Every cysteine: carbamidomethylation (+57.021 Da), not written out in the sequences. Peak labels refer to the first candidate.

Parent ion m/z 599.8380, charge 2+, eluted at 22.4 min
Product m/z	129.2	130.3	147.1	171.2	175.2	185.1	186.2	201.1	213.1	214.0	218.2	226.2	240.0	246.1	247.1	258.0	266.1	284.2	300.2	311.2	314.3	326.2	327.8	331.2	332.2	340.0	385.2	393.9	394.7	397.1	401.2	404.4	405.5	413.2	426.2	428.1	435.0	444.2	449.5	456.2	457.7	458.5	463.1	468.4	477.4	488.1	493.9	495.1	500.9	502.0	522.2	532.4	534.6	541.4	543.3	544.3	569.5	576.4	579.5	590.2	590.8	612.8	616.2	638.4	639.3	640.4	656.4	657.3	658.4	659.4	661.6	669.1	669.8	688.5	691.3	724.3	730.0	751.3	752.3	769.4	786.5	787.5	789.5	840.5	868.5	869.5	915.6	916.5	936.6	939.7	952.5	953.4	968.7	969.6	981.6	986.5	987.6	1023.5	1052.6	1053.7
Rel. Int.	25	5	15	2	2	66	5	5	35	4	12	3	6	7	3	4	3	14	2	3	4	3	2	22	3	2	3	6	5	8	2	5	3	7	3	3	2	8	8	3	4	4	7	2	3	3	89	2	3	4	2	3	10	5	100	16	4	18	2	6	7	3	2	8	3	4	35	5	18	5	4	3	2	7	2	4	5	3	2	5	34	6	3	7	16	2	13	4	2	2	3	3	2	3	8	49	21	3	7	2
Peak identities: 147.1 [y(1)], 218.2 [y(2)], 331.2 [y(3)], 543.3 [y(5)], 658.4 [y(6)], 786.5 [y(7)], 915.6 [y(8)], 986.5 [y(9)], 493.9 [y(9)^2], 213.1 [b(2)], 284.2 [b(3)], 413.2 [b(4)], 541.4 [b(5)], 656.4 [b(6)], 868.5 [b(8)], 981.6 [b(9)], 1052.6 [b(10)], 129.2 [y(1)-H2O], 201.1 [y(2)-NH3], 314.3 [y(3)-NH3], 640.4 [y(6)-H2O], 769.4 [y(7)-NH3], 638.4 [b(6)-H2O], 185.1 [a(2)], 385.2 [a(4)], 544.3 [y(5) iso1], 657.3 [b(6) iso1], 659.4 [y(6) iso1], 787.5 [y(7) iso1], 869.5 [b(8) iso1], 916.5 [y(8) iso1], 987.6 [y(9) iso1], 1053.7 [b(10) iso1]
Peptide call: LVAEKDPDLAK
Estimated probability: 99%
PTMs: none | Formula: C53H91N13O18 | Error: +0.8 ppm | Bonds covered: 8 of 10 | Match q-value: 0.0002 | Observed mass: 1197.661 Da | Order not fixed by the main ion series: L1-V2, P7-D8

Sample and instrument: Organism of origin: Methylorubrum extorquens PA1. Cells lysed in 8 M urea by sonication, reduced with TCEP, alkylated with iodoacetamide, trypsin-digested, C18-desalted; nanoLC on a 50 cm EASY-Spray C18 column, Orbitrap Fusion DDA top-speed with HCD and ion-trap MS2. Recorded for this sample: strain: PA1; material: bacterial cells. Digestion enzyme: trypsin. Fragmentation was carried out by HCD, with Orbitrap Fusion as the instrument. Fragment masses are of low resolution, good to about 0.5 m/z.